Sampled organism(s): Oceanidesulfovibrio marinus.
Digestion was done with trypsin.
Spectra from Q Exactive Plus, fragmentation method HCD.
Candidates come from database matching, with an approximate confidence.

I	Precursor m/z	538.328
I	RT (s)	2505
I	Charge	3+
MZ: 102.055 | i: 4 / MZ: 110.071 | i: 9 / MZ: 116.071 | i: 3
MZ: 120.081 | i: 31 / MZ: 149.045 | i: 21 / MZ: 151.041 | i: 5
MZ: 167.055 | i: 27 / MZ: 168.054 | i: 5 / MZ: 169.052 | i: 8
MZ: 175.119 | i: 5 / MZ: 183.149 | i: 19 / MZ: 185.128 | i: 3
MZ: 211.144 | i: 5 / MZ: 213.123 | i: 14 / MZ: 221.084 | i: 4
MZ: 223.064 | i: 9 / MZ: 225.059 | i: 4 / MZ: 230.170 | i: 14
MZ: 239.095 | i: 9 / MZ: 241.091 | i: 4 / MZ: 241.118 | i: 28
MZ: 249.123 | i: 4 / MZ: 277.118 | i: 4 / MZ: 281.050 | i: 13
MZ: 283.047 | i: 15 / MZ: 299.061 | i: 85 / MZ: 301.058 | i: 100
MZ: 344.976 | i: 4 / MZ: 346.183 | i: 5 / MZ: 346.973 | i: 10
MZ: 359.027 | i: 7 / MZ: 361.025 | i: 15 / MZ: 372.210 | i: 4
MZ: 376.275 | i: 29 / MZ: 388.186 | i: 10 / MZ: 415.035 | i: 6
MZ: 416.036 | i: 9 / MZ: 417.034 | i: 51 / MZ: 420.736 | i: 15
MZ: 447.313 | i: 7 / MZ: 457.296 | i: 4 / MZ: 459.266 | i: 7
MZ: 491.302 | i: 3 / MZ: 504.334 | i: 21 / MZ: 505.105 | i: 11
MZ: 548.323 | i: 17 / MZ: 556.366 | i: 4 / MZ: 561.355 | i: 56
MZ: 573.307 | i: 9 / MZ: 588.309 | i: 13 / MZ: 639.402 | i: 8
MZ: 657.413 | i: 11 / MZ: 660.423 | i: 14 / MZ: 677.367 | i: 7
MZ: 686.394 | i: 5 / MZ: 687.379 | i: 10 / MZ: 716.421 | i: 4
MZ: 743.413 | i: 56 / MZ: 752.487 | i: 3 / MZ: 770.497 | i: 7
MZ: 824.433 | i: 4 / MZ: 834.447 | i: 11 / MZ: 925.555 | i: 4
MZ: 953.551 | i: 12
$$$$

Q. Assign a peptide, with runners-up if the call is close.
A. [TMT6plex]-VEDLGPIVGGAK[TMT6plex] - 99%

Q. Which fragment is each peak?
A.
* 376.28 = y1
* 447.31 = y2
* 504.33 = y3
* 561.36 = y4
* 660.42 = y5
* 573.31 = b3
* 686.39 = b4
* 743.41 = b5
* 953.55 = b7
* 925.56 = a7
* 102.06 = imm E
* 230.17 = tag ion

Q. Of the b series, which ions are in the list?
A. b3, b4, b5 and b7.

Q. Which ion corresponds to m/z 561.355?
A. The m/z 561.355 peak is y4, meaning the last 4 residues (GGAK), charge 1+.